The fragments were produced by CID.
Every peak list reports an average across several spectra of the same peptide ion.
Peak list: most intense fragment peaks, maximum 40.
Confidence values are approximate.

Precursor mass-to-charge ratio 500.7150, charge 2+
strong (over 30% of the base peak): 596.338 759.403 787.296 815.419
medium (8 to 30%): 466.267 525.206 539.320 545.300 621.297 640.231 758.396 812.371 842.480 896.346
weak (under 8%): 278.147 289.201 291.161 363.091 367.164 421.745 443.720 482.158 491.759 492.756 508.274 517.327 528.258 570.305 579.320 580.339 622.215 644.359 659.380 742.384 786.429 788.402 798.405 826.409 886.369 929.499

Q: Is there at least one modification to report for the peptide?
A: Modified: yes (carbamidomethylation on C6).

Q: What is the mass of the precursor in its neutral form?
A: 999.415 Da, i.e. (m/z − 1.00728) × 2.

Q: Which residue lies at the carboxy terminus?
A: Lysine, i.e. K.

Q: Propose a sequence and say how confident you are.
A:
  NVFDSC[Carbamidomethyl]MK (firm)

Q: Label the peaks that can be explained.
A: {"787.296": "y6", "525.206": "y4", "640.231": "y5", "363.091": "int. DSC[Carbamidomethyl]", "622.215": "y5-H2O", "278.147": "y2", "886.369": "y7"}

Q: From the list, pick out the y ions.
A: y2, y4, y5, y6 and y7.

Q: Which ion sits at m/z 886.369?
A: m/z 886.369, ion y7, the last 7 residues (VFDSCMK), charge 1+.